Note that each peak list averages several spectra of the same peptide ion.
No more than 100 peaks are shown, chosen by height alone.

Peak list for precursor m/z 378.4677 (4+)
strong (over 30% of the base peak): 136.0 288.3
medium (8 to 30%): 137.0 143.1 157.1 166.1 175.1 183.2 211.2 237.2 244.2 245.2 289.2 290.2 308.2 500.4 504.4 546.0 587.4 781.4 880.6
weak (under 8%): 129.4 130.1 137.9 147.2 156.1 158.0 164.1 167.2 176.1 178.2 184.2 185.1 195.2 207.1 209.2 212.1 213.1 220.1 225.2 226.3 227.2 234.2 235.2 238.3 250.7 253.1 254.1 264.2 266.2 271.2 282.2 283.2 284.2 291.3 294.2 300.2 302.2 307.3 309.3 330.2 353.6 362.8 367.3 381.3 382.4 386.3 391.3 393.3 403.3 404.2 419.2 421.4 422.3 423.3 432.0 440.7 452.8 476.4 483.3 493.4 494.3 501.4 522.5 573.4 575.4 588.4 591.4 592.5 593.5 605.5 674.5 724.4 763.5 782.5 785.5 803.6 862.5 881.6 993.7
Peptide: LAVHPIVGHSPDLR [0.99]
Modified residues: none
Intensity explained: 34%
Bond coverage: 9 of 13
Order taken from the database: L1-A2, V3-H4, P5-I6, P11-D12
Peak annotations: 157.1: a2 or y1-H2O, 175.1: y1, 185.1: b2, 211.2: b4(2+), 266.2: b3-H2O, 288.3: y2, 391.3: y7(2+), 421.4: b4, 500.4: y4, 501.4: y4 iso1, 546.0: y10(2+) or b11-H2O(2+), 587.4: y5, 588.4: y5 iso1, 724.4: y6, 781.4: y7, 782.5: y7 iso1, 880.6: y8, 881.6: y8 iso1

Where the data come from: This one is from Zea mays. Fragmentation type: HCD. Low-resolution MS/MS; allow 0.5 m/z on fragment masses.